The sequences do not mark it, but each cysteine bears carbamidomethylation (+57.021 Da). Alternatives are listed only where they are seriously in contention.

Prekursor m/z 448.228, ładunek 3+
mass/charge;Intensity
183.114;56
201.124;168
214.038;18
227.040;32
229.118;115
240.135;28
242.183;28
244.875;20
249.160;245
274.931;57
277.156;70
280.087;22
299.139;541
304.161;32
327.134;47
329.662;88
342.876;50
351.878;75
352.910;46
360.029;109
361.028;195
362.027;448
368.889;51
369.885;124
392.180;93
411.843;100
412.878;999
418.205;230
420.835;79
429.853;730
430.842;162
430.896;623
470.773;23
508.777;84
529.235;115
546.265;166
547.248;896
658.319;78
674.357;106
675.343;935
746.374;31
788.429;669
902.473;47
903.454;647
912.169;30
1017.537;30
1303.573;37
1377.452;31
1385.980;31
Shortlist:
#1 YYLDLKENQ[Deamidated]R (confidence 0.95)
Chemical formula: C60H91N15O20
Theoretical neutral mass: 1341.6565 Da
Cleavages seen: 7 of 9
Stretches of unproven order: Q9-R10
Peak identities: 201.124 is int(LD-CO) | 229.118 is int(LD) | 249.160 is int(YL-CO) | 277.156 is int(YL) | 299.139 is a2 | 304.161 is y2 | 327.134 is b2 | 329.662 is y5-NH3(2+) | 392.180 is int(YLD) | 418.205 is y3 | 508.777 is y8(2+) | 529.235 is y4-H2O | 547.248 is y4 | 658.319 is y5-NH3 | 675.343 is y5 | 788.429 is y6 | 903.454 is y7

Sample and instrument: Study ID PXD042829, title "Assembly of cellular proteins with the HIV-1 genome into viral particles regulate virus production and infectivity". This sample is of Homo sapiens origin. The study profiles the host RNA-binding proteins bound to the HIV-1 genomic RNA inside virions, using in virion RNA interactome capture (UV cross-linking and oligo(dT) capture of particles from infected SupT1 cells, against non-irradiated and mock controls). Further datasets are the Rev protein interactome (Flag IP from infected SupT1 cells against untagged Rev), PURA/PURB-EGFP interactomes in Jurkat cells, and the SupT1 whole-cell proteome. Sample details: strain: Jurkat Flp-In T-REx; material: GFP-trap immunoprecipitate from cell lysate. The peptides result from digestion with trypsin. Instrument: Q Exactive. The peak lists were processed by MaxQuant, which moves fragments of known charge to their 1+ m/z.